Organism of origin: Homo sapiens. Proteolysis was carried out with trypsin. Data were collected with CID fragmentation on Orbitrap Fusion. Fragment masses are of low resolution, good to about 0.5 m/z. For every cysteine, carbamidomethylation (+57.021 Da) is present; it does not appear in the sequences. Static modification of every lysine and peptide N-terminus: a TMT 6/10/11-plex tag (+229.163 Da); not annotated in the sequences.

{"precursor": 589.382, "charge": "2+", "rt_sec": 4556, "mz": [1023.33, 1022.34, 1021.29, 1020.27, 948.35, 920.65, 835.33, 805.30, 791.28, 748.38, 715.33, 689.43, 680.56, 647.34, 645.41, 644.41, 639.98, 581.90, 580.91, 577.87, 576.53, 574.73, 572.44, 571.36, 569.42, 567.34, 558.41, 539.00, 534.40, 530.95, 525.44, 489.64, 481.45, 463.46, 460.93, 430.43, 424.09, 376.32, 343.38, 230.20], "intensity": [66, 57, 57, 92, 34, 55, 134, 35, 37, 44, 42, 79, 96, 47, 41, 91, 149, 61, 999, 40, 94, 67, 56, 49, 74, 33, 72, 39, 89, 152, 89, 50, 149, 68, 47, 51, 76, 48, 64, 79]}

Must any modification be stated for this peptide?
None.

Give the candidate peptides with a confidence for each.
LSTLASK (prob. 99%)

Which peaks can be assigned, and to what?
343.38 = b1, 376.32 = y1, 430.43 = b2, 463.46 = y2, 534.40 = y3, 644.41 = b4, 645.41 = b4 isotope, 647.34 = y4, 715.33 = b5, 748.38 = y5, 835.33 = y6

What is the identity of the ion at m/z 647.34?
The identity of the m/z 647.34 peak is y4: the last 4 residues (LASK), charge 1+.